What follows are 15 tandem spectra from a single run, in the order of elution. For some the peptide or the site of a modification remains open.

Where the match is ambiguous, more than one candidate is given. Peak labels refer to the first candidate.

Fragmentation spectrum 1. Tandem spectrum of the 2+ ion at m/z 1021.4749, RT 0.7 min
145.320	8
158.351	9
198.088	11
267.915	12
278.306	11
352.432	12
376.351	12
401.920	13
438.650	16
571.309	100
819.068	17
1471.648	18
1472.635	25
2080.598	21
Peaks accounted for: [(571.309, "y5"), (1471.648, "b13")]
Suggested sequence: HSSEDQENNLFVAPPTEK (tentative, 60%)

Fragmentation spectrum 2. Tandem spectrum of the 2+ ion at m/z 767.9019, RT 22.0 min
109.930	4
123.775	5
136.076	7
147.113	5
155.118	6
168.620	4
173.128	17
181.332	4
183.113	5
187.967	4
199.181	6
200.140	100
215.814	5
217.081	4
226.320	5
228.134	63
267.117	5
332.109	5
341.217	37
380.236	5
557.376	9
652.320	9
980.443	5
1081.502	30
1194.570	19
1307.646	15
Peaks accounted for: [(147.113, "y1"), (652.320, "y6"), (980.443, "y9"), (1081.502, "y10"), (1194.570, "y11"), (1307.646, "y12"), (228.134, "b2"), (341.217, "b3"), (200.140, "a2"), (217.081, "internal DT")]
Suggested sequence: NILLTNVDTSSETK (good, 90%)
Error: +0.4 ppm
Residues whose order the peaks leave open: N1-I2, N6-D8, T9-T13

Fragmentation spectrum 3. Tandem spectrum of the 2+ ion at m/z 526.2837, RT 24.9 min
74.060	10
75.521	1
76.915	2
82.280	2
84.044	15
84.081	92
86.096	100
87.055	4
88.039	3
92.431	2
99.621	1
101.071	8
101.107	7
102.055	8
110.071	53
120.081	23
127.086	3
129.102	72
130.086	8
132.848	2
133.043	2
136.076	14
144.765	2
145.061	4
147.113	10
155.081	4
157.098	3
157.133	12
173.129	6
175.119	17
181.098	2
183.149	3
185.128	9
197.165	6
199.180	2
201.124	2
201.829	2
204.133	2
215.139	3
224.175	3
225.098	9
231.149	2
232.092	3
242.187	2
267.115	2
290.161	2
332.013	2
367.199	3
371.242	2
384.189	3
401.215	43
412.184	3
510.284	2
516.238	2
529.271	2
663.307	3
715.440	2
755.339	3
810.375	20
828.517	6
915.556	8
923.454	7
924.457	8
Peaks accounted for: [(175.119, "y1"), (401.215, "y3"), (516.238, "y4"), (663.307, "y5"), (810.375, "y6"), (923.454, "y7"), (242.187, "b2"), (384.189, "y3-NH3"), (224.175, "b2-H2O"), (371.242, "b3-H2O"), (101.107, "a1"), (84.044, "imm E-H2O"), (84.081, "imm K-NH3"), (86.096, "imm L/I"), (88.039, "imm D"), (102.055, "imm E"), (120.081, "imm F"), (924.457, "y7 isotope")]
Suggested sequence: KLFFDPER (firm, 99%)
Error: +2.9 ppm
Residues whose order the peaks leave open: P6-E7

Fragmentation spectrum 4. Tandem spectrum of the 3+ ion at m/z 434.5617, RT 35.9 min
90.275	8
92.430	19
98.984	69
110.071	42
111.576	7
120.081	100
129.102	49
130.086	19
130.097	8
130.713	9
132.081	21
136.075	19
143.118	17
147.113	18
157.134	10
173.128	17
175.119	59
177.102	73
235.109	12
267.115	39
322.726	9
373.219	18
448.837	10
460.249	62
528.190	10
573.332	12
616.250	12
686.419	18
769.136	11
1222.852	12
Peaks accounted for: [(175.119, "y1"), (373.219, "y3"), (460.249, "y4"), (573.332, "y5"), (686.419, "y6"), (616.250, "b6"), (528.190, "b5-NH3")]
Suggested sequence: DSDNLALISPTR (good, 90%)
Error: +0.7 ppm
Residues whose order the peaks leave open: D1-A6, P10-T11

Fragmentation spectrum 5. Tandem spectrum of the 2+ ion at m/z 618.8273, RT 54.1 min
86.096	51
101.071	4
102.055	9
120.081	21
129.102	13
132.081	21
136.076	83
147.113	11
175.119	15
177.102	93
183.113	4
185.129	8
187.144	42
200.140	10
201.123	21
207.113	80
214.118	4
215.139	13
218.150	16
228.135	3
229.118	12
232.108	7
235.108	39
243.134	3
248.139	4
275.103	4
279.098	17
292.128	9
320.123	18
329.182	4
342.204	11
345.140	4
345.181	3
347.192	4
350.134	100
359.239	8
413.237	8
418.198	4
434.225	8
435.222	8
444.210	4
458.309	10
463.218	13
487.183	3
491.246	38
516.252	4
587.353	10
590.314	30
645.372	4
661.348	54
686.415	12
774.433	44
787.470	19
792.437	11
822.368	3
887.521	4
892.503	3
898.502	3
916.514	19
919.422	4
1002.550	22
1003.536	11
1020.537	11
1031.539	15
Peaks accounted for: [(147.113, "y1"), (218.150, "y2"), (347.192, "y3"), (434.225, "y4"), (491.246, "y5"), (590.314, "y6"), (661.348, "y7"), (774.433, "y8"), (887.521, "y9"), (1002.550, "y10"), (235.108, "b2"), (350.134, "b3"), (463.218, "b4"), (129.102, "y1-H2O"), (200.140, "y2-H2O"), (201.123, "y2-NH3"), (329.182, "y3-H2O"), (207.113, "a2"), (435.222, "a4"), (185.129, "internal LA"), (228.135, "internal AVG"), (229.118, "internal DI"), (279.098, "internal YD"), (342.204, "internal DIL"), (345.140, "internal GSEA"), (413.237, "internal DILA"), (86.096, "imm L/I"), (102.055, "imm E"), (136.076, "imm Y")]
Suggested sequence: AYDILAVGSEAK (firm, 99%)
Error: +0.2 ppm
Residues whose order the peaks leave open: A1-Y2

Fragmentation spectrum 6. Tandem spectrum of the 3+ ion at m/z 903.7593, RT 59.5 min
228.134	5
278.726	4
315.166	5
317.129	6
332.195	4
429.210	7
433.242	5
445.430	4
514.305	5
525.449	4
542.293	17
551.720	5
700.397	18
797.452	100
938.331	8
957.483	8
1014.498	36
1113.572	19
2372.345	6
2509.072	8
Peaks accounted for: [(332.195, "y3"), (433.242, "y4"), (700.397, "y7"), (797.452, "y8"), (957.483, "y9"), (1014.498, "y10"), (1113.572, "y11"), (228.134, "b2"), (315.166, "b3"), (429.210, "b4"), (542.293, "b5"), (317.129, "internal VGC[Carbamidomethyl]")]
Suggested sequence: LNSNIYNTGDC[Carbamidomethyl]TGSVVGC[Carbamidomethyl]PPGLTANK (good, 90%)
Error: +1.0 ppm
Residues whose order the peaks leave open: L1-N2, Y6-V15, P20-L22, A24-K26

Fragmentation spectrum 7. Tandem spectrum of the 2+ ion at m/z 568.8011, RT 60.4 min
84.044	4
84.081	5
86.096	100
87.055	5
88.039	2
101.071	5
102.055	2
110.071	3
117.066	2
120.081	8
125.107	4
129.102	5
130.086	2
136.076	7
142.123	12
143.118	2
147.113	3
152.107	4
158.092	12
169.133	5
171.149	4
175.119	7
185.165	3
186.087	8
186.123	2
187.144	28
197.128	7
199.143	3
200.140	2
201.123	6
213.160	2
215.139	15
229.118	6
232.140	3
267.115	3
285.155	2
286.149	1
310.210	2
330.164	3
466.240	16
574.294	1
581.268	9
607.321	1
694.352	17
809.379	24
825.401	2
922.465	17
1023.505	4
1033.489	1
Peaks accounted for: [(175.119, "y1"), (466.240, "y3"), (581.268, "y4"), (694.352, "y5"), (809.379, "y6"), (922.465, "y7"), (1023.505, "y8"), (215.139, "b2"), (158.092, "y1-NH3"), (286.149, "y2-NH3"), (197.128, "b2-H2O"), (310.210, "b3-H2O"), (187.144, "a2"), (201.123, "internal ID-CO"), (229.118, "internal ID"), (330.164, "internal TID"), (84.044, "imm Q-NH3"), (86.096, "imm L/I"), (88.039, "imm D"), (101.071, "imm Q"), (136.076, "imm Y")]
Suggested sequence: LTIDLDYQR (firm, 99%)
Error: +0.3 ppm
Residues whose order the peaks leave open: Y7-Q8

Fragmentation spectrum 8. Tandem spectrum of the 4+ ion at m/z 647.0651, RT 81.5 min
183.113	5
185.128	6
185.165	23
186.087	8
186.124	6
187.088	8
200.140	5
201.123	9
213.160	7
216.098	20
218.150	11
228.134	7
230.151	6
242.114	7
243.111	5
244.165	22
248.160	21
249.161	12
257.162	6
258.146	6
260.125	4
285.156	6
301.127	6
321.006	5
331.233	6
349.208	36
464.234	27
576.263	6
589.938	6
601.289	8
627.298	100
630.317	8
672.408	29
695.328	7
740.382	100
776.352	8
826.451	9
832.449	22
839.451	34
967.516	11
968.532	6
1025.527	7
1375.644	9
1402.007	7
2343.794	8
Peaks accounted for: [(248.160, "y2"), (349.208, "y3"), (464.234, "y4"), (627.298, "y5"), (740.382, "y6"), (839.451, "y7"), (967.516, "y9"), (260.125, "b3"), (1375.644, "b15"), (230.151, "y2-H2O"), (242.114, "b3-H2O"), (183.113, "internal SL-H2O"), (185.165, "internal VI-CO"), (186.087, "internal AN"), (201.123, "internal SL"), (213.160, "internal VI"), (228.134, "internal LGG"), (243.111, "internal ANG"), (258.146, "internal GSL"), (285.156, "internal GGAV"), (301.127, "internal GGW")]
Suggested sequence: SATANGHHLDGSLGGWGGAVIYDTTK (good, 90%)
Error: +0.3 ppm
Residues whose order the peaks leave open: S1-T3, A4-G15, W16-G17, G18-A19, T25-K26

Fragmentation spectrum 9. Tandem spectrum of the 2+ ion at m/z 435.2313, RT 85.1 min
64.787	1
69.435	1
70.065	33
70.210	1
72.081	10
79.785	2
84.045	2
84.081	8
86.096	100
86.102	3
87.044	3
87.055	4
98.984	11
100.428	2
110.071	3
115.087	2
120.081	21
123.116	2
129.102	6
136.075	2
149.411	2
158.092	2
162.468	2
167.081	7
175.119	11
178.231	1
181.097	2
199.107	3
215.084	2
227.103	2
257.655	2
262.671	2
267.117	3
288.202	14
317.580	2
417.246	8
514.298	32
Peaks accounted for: [(175.119, "y1"), (288.202, "y2"), (417.246, "y3"), (514.298, "y4"), (257.655, "y4++"), (158.092, "y1-NH3"), (84.045, "a1"), (215.084, "a2"), (199.107, "internal PE-CO"), (227.103, "internal PE"), (70.065, "imm P"), (86.096, "imm L/I")]
Suggested sequence: [Gln->pyro-Glu]-QMLPEIR (good, 90%)
Error: +0.4 ppm
Residues whose order the peaks leave open: Q1-L3

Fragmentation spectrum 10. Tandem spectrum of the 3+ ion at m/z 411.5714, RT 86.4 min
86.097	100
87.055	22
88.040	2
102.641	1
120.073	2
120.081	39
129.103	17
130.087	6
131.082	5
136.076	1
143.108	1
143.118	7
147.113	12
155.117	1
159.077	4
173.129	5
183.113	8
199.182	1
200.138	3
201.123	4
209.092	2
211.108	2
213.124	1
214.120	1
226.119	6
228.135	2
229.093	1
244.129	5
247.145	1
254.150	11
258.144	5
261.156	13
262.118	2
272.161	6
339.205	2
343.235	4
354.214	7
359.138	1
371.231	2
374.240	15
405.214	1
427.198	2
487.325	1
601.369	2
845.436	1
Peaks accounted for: [(147.113, "y1"), (261.156, "y2"), (131.082, "y2++"), (374.240, "y3"), (487.325, "y4"), (601.369, "y5"), (201.123, "b2"), (272.161, "b3"), (371.231, "b4"), (129.103, "y1-H2O"), (130.087, "y1-NH3"), (244.129, "y2-NH3"), (183.113, "b2-H2O"), (254.150, "b3-H2O"), (173.129, "a2"), (343.235, "a4"), (159.077, "internal SA"), (200.138, "internal NI-CO"), (228.135, "internal NI"), (229.093, "internal NN"), (247.145, "internal VF"), (258.144, "internal SAV"), (262.118, "internal FN"), (405.214, "internal SAVF"), (86.097, "imm L/I"), (87.055, "imm N"), (120.081, "imm F")]
Suggested sequence: ISAVFNNILNK (firm, 99%)
Error: -0.1 ppm
Residues whose order the peaks leave open: I1-S2, F5-N6

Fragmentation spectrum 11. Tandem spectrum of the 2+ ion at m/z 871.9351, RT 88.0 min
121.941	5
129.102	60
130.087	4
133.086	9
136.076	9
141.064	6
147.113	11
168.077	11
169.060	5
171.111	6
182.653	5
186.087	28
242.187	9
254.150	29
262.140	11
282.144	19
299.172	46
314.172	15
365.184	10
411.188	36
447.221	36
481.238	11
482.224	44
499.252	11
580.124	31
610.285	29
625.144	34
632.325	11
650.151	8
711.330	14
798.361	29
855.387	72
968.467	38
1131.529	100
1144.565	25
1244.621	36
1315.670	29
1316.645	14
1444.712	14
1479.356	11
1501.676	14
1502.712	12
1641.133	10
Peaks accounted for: [(147.113, "y1"), (262.140, "y2"), (447.221, "y4"), (610.285, "y5"), (711.330, "y6"), (798.361, "y7"), (855.387, "y8"), (968.467, "y9"), (1131.529, "y10"), (1244.621, "y11"), (1315.670, "y12"), (1444.712, "y13"), (186.087, "b2"), (299.172, "b3"), (499.252, "b5"), (129.102, "y1-H2O"), (130.087, "y1-NH3"), (168.077, "b2-H2O"), (169.060, "b2-NH3"), (282.144, "b3-NH3"), (411.188, "b4-NH3"), (481.238, "b5-H2O"), (482.224, "b5-NH3"), (171.111, "internal GI"), (314.172, "internal IEA"), (136.076, "imm Y")]
Suggested sequence: QGIEAIYLGSTYGQDK (firm, 99%)
Error: +1.9 ppm
Residues whose order the peaks leave open: Q1-G2, G13-Q14

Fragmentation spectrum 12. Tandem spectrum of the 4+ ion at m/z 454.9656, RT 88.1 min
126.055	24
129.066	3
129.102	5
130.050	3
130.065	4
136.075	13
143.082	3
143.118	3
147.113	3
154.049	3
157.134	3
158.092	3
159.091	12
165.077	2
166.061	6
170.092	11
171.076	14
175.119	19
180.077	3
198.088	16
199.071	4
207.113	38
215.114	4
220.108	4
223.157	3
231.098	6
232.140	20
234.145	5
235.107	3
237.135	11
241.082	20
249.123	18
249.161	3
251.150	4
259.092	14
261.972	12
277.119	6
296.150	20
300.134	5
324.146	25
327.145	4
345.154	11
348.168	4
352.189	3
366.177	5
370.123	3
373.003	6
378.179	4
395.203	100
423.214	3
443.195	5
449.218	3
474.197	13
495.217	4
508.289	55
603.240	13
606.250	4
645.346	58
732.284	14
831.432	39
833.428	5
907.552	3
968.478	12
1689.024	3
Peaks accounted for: [(175.119, "y1"), (232.140, "y2"), (395.203, "y3"), (508.289, "y4"), (645.346, "y5"), (831.432, "y6"), (968.478, "y7"), (158.092, "y1-NH3"), (215.114, "y2-NH3"), (378.179, "y3-NH3"), (198.088, "b2-H2O"), (199.071, "b2-NH3"), (345.154, "b3-H2O"), (474.197, "b4-H2O"), (603.240, "b5-H2O"), (732.284, "b6-H2O"), (207.113, "internal SF-CO"), (223.157, "internal HI-CO"), (231.098, "internal EE-CO"), (235.107, "internal SF"), (237.135, "internal VH"), (241.082, "internal EE-H2O"), (249.123, "internal FE-CO"), (251.150, "internal HI"), (259.092, "internal EE"), (277.119, "internal FE"), (296.150, "internal HW-CO"), (324.146, "internal HW"), (348.168, "internal EVH-H2O"), (366.177, "internal EVH"), (423.214, "internal VHW"), (495.217, "internal EEVH"), (136.075, "imm Y"), (159.091, "imm W")]
Suggested sequence: QSFEEEVHWHIYGR (firm, 99%)
Error: +0.2 ppm
Residues whose order the peaks leave open: Q1-V7

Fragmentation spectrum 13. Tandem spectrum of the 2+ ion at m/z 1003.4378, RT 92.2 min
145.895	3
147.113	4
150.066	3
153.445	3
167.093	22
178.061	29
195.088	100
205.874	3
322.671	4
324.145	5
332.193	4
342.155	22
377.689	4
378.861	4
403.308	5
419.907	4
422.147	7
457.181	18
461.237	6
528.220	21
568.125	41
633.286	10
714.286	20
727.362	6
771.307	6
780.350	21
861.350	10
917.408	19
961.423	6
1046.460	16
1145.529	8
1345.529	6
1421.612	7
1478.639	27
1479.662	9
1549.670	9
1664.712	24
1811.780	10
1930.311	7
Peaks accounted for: [(147.113, "y1"), (332.193, "y3"), (461.237, "y4"), (633.286, "y6"), (780.350, "y7"), (917.408, "y8"), (1046.460, "y9"), (1145.529, "y10"), (1478.639, "y13"), (1549.670, "y14"), (1664.712, "y15"), (1811.780, "y16"), (195.088, "b2"), (342.155, "b3"), (457.181, "b4"), (528.220, "b5"), (714.286, "b7"), (861.350, "b8"), (324.145, "b3-H2O"), (167.093, "a2")]
Suggested sequence: GHFDAGEFVEHFGDENAK (firm, 99%)
Error: +0.4 ppm
Residues whose order the peaks leave open: G1-H2, G6-E7, G13-D14, N16-A17

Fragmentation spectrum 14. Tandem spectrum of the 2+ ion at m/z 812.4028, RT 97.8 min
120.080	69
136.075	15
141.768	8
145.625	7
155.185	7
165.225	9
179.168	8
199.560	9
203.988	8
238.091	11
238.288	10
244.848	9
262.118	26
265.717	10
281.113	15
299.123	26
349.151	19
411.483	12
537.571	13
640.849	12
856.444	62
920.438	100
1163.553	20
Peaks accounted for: [(920.438, "y8"), (262.118, "b2"), (349.151, "b3"), (856.444, "y8-CH4SO"), (120.080, "imm F")]
Suggested sequence: FNSIEIPM[Oxidation]SLEEAK (tentative, 60%)

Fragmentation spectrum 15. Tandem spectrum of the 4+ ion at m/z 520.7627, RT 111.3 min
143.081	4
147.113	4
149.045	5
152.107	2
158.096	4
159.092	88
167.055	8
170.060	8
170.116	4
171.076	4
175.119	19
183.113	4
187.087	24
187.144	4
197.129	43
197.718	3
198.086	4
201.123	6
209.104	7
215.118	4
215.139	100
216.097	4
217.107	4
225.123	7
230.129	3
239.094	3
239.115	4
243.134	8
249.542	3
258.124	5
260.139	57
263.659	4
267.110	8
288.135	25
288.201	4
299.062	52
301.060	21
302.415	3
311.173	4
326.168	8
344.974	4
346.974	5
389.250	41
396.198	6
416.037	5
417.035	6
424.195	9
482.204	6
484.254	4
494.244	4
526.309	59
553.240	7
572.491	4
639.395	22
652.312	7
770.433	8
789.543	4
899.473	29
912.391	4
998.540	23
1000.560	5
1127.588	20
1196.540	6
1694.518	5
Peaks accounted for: [(175.119, "y1"), (288.201, "y2"), (389.250, "y3"), (526.309, "y4"), (263.659, "y4++"), (639.395, "y5"), (770.433, "y6"), (899.473, "y7"), (998.540, "y8"), (1127.588, "y9"), (243.134, "b2"), (225.123, "b2-H2O"), (326.168, "b3-H2O"), (215.139, "a2"), (198.086, "internal AGS-H2O"), (209.104, "internal AH"), (216.097, "internal AGS"), (230.129, "internal WA-CO"), (239.115, "internal HT"), (258.124, "internal WA"), (260.139, "internal TW-CO"), (267.110, "internal HE"), (288.135, "internal TW"), (159.092, "imm W")]
Suggested sequence: EITWAGSAHEVEMLHTLR (firm, 99%)
Error: +0.4 ppm
Residues whose order the peaks leave open: E1-I2, T3-H9

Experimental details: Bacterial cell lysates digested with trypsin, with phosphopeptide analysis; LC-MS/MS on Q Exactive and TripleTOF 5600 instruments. Recorded for this sample: organism: Helicobacter pylori. Digest: trypsin.